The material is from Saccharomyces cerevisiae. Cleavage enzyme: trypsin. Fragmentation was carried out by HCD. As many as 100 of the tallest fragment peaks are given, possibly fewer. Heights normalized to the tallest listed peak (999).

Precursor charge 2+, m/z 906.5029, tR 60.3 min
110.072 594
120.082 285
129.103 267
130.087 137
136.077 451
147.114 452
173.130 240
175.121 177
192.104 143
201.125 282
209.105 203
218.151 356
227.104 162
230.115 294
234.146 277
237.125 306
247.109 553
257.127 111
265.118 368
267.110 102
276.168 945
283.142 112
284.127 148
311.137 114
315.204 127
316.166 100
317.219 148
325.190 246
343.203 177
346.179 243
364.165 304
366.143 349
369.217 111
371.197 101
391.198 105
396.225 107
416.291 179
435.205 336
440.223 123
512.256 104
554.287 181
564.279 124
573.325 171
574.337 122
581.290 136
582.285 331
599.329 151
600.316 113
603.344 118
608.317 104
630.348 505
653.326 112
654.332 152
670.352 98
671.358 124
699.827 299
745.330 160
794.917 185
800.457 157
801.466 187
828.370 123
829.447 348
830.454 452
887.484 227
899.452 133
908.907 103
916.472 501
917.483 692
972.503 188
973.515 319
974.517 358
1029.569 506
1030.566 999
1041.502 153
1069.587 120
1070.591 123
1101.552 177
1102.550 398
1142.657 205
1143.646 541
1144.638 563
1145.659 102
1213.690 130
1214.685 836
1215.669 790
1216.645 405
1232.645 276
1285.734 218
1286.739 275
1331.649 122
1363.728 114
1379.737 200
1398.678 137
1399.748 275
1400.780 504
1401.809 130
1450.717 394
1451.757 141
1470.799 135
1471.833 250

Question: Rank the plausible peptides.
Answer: {"AASLANAAILSPEVIDTR": "99%"}

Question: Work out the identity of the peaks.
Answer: 175.121 -> y1, 230.115 -> b3, 276.168 -> y2, 315.204 -> a4, 325.190 -> b4-H2O, 343.203 -> b4, 391.198 -> y3, 396.225 -> b5-H2O, 582.285 -> b7-NH3, 599.329 -> b7, 603.344 -> y5, 653.326 -> b8-NH3, 670.352 -> b8, 829.447 -> y7, 899.452 -> y8-NH3, 916.472 -> y8, 1029.569 -> y9, 1142.657 -> y10, 1213.690 -> y11

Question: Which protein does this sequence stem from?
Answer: Cytochrome c oxidase assembly protein COX11, mitochondrial (COX11, P19516), residues 278 to 295.

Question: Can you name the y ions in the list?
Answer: y1, y2, y3, y5, y7, y8, y9, y10 and y11.

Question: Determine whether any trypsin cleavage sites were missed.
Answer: Zero missed sites.

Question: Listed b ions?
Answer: b3, b4, b7 and b8.